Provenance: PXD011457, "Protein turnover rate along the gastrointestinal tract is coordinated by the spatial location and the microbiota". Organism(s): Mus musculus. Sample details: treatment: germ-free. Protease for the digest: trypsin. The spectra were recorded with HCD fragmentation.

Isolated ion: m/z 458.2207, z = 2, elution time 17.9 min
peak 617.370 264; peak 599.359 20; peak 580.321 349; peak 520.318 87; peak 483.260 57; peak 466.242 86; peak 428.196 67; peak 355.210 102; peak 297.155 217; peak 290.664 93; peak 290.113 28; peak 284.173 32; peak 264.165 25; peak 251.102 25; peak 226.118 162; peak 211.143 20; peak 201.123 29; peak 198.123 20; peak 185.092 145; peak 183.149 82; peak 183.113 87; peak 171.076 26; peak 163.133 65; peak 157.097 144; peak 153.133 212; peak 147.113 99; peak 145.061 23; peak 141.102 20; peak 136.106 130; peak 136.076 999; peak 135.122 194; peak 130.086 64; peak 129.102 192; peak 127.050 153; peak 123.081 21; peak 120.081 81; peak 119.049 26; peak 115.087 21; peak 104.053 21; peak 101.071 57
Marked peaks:
153.133,y1 +K[+6.0201]
284.173,y2 +M
355.210,y3 +A
580.321,y5 +PQ
290.664,y5²⁺
135.122,y1-H2O
136.106,y1-NH3
466.242,y4-NH3
145.061,a2
198.123,internal PQ-CO
226.118,internal PQ
297.155,internal PQA
428.196,internal PQAM
101.071,Q immonium
104.053,M immonium
136.076,Y immonium
Peptide call: GDYPQAMK[+6.0201]
ID confidence: high, 99%
Modified residues: a heavy SILAC label on K8
Elemental formula: C33[13C]6H60N10O13S
Monoisotopic mass: 914.4263 Da
Protein match: Stress-induced-phosphoprotein 1 (Stip1, Q60864)
Organism: Mus musculus
Observed mass: 914.427 Da
Order taken from the database: G1-Y3, P4-Q5